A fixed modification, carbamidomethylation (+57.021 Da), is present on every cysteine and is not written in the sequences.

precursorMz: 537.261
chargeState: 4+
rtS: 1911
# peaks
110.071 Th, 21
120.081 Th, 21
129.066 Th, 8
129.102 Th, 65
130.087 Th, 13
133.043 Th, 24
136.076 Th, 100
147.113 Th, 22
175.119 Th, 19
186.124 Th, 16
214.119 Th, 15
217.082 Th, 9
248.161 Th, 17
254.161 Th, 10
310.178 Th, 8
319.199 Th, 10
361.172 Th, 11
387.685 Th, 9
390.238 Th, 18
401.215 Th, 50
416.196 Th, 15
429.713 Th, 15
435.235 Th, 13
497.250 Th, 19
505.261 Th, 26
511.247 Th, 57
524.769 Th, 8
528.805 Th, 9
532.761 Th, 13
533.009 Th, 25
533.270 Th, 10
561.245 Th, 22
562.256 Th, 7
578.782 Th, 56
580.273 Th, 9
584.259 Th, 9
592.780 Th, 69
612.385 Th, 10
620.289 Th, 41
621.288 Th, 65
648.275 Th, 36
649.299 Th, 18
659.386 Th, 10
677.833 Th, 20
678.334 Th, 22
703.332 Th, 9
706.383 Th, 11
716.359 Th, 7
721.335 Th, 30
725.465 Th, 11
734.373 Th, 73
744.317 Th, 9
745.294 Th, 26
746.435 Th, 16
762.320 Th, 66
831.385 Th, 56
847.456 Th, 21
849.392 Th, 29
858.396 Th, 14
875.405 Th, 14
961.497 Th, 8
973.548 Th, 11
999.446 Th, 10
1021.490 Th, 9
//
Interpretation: GKENRLCYYIGATDDAATK
Match probability: 99%
Modified residues: only the fixed ones
Chemical formula: C91H144N26O32S
Monoisotopic mass: 2145.0161 Da
Explained intensity: 50%
Cleavages seen: 13 of 18
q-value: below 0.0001
Taxon: Mus musculus
Measured neutral mass: 2145.015 Da
Labelled peaks: y(1) = 147.113 | y(2) = 248.161 | y(3) = 319.199 | y(4) = 390.238 | y(5) = 505.261 | y(6) = 620.289 | y(7) = 721.335 | y(7)++ = 361.172 | y(9) = 849.392 | b(2) = 186.124 | b(7)++ = 429.713 | b(8) = 1021.490 | b(8)++ = 511.247 | b(9)++ = 592.780 | b(11)++ = 677.833 | y(1)-H2O = 129.102 | y(1)-NH3 = 130.087 | y(7)-H2O = 703.332 | y(8)-H2O++ = 387.685 | y(9)-H2O = 831.385 | y(9)-H2O++ = 416.196 | prec-H2O++++ = 532.761 | prec-NH3++++ = 533.009 | internal-GA = 129.066 | internal-TD = 217.082 | C(cam) immonium = 133.043 | Y immonium = 136.076 | b(11)++ isotope = 678.334
Apparently also in the isolation window: KESEFLLNSCPER/3 at m/z 536.93, with y(1) = 175.119 | y(3) = 401.215 | y(4) = 561.245 | b(5) = 621.288 | y(5) = 648.275 | b(6) = 734.373 | y(6) = 762.320 | b(7) = 847.456 | y(7) = 875.405 | b(8) = 961.497

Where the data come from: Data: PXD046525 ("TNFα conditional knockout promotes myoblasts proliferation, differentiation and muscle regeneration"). Material from Mus musculus was analysed. The sample: material: primary myoblasts; genotype: floxed control (Tnf flox); time: 2 days differentiation; extract: nuclear protein fraction. The sample was digested using trypsin. Instrument: Orbitrap Exploris 480, HCD.